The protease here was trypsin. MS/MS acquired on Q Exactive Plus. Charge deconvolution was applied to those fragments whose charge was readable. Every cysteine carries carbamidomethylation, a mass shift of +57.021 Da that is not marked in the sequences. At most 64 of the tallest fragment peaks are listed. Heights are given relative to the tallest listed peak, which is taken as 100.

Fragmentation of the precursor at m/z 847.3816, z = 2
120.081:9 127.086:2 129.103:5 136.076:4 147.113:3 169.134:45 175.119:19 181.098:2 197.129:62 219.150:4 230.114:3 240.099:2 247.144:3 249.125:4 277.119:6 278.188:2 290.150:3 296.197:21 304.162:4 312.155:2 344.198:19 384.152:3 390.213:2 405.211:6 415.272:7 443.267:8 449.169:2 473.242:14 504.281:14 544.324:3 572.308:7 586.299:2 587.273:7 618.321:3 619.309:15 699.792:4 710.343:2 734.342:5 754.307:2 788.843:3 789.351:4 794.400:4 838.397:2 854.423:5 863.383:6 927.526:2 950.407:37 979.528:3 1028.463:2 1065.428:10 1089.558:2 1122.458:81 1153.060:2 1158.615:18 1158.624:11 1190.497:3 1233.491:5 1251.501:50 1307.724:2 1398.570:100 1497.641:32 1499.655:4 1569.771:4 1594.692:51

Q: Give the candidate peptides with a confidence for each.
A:
#1 VPVFEGDSEDDVTER (99%)

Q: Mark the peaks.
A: 120.081 -> immonium F, 169.134 -> a2, 175.119 -> y1, 197.129 -> b2, 219.150 -> int VF-CO, 247.144 -> int VF, 249.125 -> int FE-CO, 277.119 -> int FE, 278.188 -> b3-H2O, 296.197 -> b3, 304.162 -> y2, 344.198 -> int PVF, 405.211 -> y3, 415.272 -> a4, 443.267 -> b4, 449.169 -> int FEGD, 473.242 -> int PVFE, 504.281 -> y4, 572.308 -> b5, 619.309 -> y5, 699.792 -> y12^2, 734.342 -> y6, 788.843 -> y14-H2O^2, 789.351 -> y14-H2O^2 13C, 863.383 -> y7, 950.407 -> y8, 1065.428 -> y9, 1122.458 -> y10, 1190.497 -> b11, 1233.491 -> y11-H2O, 1251.501 -> y11, 1398.570 -> y12, 1497.641 -> y13, 1594.692 -> y14